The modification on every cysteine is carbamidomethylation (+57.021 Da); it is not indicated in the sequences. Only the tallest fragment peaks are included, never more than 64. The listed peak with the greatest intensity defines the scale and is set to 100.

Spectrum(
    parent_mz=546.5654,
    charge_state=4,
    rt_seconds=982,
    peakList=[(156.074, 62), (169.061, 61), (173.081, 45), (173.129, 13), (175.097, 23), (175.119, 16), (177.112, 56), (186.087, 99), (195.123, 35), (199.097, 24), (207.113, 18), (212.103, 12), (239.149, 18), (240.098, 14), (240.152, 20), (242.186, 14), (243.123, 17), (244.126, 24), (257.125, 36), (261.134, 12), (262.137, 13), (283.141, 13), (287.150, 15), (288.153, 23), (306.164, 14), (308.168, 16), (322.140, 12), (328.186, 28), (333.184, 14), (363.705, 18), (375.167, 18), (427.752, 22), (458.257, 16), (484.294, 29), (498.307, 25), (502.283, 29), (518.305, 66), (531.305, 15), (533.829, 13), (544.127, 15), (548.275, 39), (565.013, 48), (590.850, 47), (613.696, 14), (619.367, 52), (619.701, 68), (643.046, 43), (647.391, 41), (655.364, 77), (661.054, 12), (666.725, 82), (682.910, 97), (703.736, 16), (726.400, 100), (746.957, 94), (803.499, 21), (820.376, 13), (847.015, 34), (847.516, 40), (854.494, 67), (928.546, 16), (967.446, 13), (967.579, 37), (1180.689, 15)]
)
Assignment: GQAAYSIKAINVLKAHGKSAR - confident
Modifications: none; Chemical formula: C96H163N31O27; Calculated mass: 2182.2335 Da; Mass error: -0.4 ppm; Bonds covered: 16 of 20; Source protein: T-complex protein 1 subunit alpha (CCT1, P12613); Taxon: Drosophila melanogaster
Assigned peaks: [(169.061, "b2-17"), (175.119, "y1"), (186.087, "b2"), (240.098, "b3-17"), (242.186, "int. IK"), (257.125, "b3"), (322.140, "int. AYS"), (328.186, "y6(2+)"), (363.705, "y7(2+)"), (427.752, "y8(2+)"), (484.294, "y9(2+)"), (498.307, "y14(3+)"), (502.283, "b10(2+)"), (518.305, "y5"), (533.829, "y10(2+)"), (565.013, "y16(3+)"), (590.850, "y11(2+)"), (619.367, "y17(3+)"), (619.701, "y17(3+) 13C"), (643.046, "y18(3+)"), (647.391, "y12(2+)"), (655.364, "y6"), (666.725, "y19(3+)"), (682.910, "y13(2+)"), (726.400, "y7"), (746.957, "y14(2+)"), (803.499, "y15(2+)"), (847.015, "y16(2+)"), (847.516, "y16(2+) 13C"), (854.494, "y8"), (928.546, "y17(2+)"), (967.579, "y9"), (1180.689, "y11")]

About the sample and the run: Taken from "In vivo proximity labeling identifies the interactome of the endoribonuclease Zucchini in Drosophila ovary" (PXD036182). The sample material stems from Drosophila melanogaster. TurboID proximity labeling in Drosophila ovaries was used to map the proximal proteome of the piRNA biogenesis endoribonuclease Zucchini (Zuc). Biotinylated peptides from ovaries expressing Zuc-TurboID were compared with a control TurboID construct, here a nuclear export signal (NES) TurboID. Sample conditions: material: ovary; genotype: transgenic Zucchini-TurboID; treatment: bait: Zucchini-TurboID; extract: streptavidin-enriched biotinylated peptides. Digestion was done with trypsin. Acquired on Orbitrap Eclipse with HCD.